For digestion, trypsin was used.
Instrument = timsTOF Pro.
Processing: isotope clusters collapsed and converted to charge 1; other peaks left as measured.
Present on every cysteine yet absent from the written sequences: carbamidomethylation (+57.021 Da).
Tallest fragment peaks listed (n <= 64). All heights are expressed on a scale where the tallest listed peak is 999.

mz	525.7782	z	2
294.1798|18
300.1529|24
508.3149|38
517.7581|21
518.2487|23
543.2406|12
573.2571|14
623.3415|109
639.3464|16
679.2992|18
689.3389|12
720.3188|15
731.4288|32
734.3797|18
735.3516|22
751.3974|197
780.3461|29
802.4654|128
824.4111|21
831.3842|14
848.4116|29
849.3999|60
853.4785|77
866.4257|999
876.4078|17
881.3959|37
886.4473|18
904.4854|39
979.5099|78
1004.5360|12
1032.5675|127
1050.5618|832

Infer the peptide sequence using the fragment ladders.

With a charge of 2+, the precursor at m/z 525.7782 amounts to 1049.542 Da as a neutral molecule.

Stepping through the y ions from the C-terminus, beginning from water plus a proton (19.018):
y2 294.1798: +275.1620 = a gap, perhaps F + K
y 508.3149: +214.1351 = a gap, perhaps L/I + T
y 623.3415: +115.0266 = D
y 751.3974: +128.0559 = Q
y 866.4257: +115.0283 = D
y 979.5099: +113.0842 = L/I
The gap from the last y ion to the whole peptide (MH+) is 71.04, which corresponds to A

Series: b; read from: N-terminus; start: a proton (1.007):
b 300.1529: +299.1456 = a gap, perhaps L/I + W
b 543.2406: +243.0877 = a gap, perhaps D + Q, or E + N, or G + W
Remaining mass between the last b ion and MH+ - H2O: 489.30 = an unread stretch

These steps get as far as ALDQD<gap 214.1351><gap 275.1620>, leaving the gaps open. I and L are not distinguished.

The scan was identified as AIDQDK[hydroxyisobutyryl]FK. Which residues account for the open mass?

- K[hydroxyisobutyryl]: calculated 214.132, observed 214.1351
- FK: calculated 275.163, observed 275.1620
Whole peptide: calculated 1049.539 Da, measured 1049.542.

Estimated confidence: 0.90
Identified fragments: y6 = 866.4257; y5 = 751.3974; y4 = 623.3415; y7 = 979.5099; y6-NH3 = 849.3999; y3 = 508.3149; y6-H2O = 848.4116; b3 = 300.1529; y5-NH3 = 734.3797; y2 = 294.1798; b5 = 543.2406